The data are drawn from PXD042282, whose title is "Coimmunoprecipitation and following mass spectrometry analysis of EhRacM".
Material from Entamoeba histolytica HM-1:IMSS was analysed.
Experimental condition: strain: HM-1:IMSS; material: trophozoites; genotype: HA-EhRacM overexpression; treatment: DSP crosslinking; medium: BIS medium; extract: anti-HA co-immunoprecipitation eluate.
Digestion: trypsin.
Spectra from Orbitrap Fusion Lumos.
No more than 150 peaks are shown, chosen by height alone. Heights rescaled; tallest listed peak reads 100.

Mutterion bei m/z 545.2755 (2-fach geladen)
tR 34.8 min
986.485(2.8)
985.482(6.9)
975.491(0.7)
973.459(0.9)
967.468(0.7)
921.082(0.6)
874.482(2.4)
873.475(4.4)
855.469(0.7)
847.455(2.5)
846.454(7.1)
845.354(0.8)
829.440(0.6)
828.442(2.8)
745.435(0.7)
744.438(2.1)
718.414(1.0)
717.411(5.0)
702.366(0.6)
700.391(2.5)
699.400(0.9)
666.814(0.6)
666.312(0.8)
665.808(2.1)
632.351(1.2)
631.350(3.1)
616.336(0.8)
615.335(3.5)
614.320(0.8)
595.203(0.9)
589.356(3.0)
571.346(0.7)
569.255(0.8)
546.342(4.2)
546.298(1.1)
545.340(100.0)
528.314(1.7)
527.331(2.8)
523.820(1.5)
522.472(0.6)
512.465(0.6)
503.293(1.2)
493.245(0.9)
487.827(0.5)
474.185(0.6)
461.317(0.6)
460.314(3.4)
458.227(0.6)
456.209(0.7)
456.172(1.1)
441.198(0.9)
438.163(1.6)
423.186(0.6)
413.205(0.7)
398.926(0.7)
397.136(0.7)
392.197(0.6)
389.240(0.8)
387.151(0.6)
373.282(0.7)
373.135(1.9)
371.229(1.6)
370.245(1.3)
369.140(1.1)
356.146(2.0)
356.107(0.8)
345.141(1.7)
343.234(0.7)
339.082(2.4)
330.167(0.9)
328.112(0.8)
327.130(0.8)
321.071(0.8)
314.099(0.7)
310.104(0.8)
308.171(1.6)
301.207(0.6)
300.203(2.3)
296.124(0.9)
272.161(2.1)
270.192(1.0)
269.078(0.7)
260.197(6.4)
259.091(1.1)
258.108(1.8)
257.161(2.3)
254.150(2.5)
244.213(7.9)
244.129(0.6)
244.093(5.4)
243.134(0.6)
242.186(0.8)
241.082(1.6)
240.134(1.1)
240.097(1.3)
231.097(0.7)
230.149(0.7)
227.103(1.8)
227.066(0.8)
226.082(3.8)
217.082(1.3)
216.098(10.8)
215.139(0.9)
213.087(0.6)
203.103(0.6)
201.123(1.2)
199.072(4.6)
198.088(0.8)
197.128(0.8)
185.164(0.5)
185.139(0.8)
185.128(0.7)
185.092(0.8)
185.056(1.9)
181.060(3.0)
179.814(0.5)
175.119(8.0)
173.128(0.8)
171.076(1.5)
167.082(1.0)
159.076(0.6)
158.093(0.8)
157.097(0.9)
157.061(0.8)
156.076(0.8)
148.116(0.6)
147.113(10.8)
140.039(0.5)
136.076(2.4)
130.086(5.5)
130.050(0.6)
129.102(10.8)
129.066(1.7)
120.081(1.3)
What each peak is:
147.113	y1
260.197	y2
373.282	y3
460.314	y4
589.356	y5
717.411	y6
846.454	y7
975.491	y8
244.093	b2
373.135	b3
129.102	y1-H2O
130.086	y1-NH3
242.186	y2-H2O
571.346	y5-H2O
699.400	y6-H2O
700.391	y6-NH3
828.442	y7-H2O
226.082	b2-H2O
227.066	b2-NH3
356.107	b3-NH3
216.098	a2
345.141	a3
330.167	internal-ESI
369.140	internal-EEQ-H2O
387.151	internal-EEQ
458.227	internal-QESI
474.185	internal-EQES
148.116	y1 iso1
461.317	y4 iso1
718.414	y6 iso1
829.440	y7-H2O iso1
847.455	y7 iso1
Peptide: NEEQESIIK 99%
Modified residues: none | Formula: C45H76N12O19 | Calculated mass: 1088.5350 Da | Intensity explained: 28% | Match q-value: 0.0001 | Protein's organism: Entamoeba histolytica | Order not shown by the fragments: none